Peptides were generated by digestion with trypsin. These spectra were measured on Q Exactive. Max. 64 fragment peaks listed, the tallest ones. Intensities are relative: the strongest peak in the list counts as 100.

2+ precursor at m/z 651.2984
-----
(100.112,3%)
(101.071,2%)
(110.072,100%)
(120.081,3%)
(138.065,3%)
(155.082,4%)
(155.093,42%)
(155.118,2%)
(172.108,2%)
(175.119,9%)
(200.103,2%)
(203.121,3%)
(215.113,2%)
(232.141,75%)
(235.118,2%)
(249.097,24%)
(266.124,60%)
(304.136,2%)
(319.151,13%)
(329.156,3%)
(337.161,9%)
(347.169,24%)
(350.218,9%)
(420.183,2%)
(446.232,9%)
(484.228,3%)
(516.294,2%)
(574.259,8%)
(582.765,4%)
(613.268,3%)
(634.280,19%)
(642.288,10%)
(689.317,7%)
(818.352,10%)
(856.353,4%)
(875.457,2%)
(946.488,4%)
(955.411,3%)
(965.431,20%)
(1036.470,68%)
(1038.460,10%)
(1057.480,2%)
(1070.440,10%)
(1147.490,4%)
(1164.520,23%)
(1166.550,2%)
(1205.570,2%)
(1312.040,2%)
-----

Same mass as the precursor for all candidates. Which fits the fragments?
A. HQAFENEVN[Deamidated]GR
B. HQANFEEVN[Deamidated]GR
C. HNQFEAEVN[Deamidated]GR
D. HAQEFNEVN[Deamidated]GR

Result: A, HQAFENEVN[Deamidated]GR.

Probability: 0.99
Peak identities:
110.072,immonium H
232.141,y2
1036.470,y9
266.124,b2
249.097,b2-17
347.169,y3
1164.520,y10
965.431,y8
319.151,b3-18
642.288,precursor-18(2+)
818.352,y7
1070.440,b9
175.119,y1
337.161,b3
446.232,y4
574.259,y10-17(2+)
689.317,y6
582.765,y10(2+)
856.353,b7
1147.490,y10-17
120.081,immonium F
329.156,y3-18
484.228,b4
613.268,b5
955.411,b8
101.071,immonium Q
172.108,internal QA-28
200.103,internal QA
215.113,y2-17